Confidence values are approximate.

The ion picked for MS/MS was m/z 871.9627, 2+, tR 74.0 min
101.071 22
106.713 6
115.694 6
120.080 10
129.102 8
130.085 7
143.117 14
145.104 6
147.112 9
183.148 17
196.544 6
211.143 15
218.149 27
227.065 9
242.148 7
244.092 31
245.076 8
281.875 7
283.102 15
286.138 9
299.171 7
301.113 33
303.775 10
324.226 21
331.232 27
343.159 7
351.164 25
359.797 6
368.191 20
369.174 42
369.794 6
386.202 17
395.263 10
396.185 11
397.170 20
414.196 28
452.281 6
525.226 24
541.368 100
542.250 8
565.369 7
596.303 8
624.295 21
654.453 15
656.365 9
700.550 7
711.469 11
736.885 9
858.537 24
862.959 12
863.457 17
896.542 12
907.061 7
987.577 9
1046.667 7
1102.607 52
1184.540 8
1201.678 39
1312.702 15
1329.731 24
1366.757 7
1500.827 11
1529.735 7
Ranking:
1. QDGIQVDEFGLPILAK, 90%
Cleavages seen: 13 of 15; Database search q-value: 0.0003; Protein: Charged multivesicular body protein 5 (LOC116302441, A0A6P8ILD7); Location: 208-223; Order taken from the database: Q1-D2, P12-I13
Assignments: y1 (147.112) | y2 (218.149) | y3 (331.232) | y5 (541.368) | y6 (654.453) | y7 (711.469) | y8 (858.537) | y9 (987.577) | y10 (1102.607) | y11 (1201.678) | y12 (1329.731) | b2 (244.092) | b3 (301.113) | b4 (414.196) | b5 (542.250) | y1-H2O (129.102) | y1-NH3 (130.085) | y12-NH3 (1312.702) | y12-H2O 2+ (656.365) | b2-NH3 (227.065) | b3-H2O (283.102) | b4-H2O (396.185) | b4-NH3 (397.170) | b5-NH3 (525.226) | b6-NH3 (624.295) | b11-H2O (1184.540) | a1 (101.071) | a4 (386.202) | p-H2O 2+ (862.959) | p-NH3 2+ (863.457) | internal LP-CO (183.148) | internal LP (211.143) | internal IQ (242.148) | internal DE (245.076) | internal DGI (286.138) | internal GIQ (299.171) | internal LPI (324.226) | internal QVD (343.159) | internal PILA (395.263) | Imm-F (120.080)

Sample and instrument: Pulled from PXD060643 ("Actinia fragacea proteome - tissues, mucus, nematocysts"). The sample material stems from Actinia fragacea. Proteome survey of the sea anemone Actinia fragacea, comparing the venomous nematocyst extract with four tissues (acrorhagi, tentacles, mesenteric filaments, column) and mucus secretion. Nematocysts were isolated from pooled tentacles of specimen batches, and tissues and mucus were dissected from three specimens, to catalogue toxins, antimicrobial peptides and other bioactive proteins. Sample details: extract: SDT buffer protein extract, trypsin digest. The proteins were cleaved with trypsin. Fragment spectra were generated by HCD and measured on Q Exactive HF.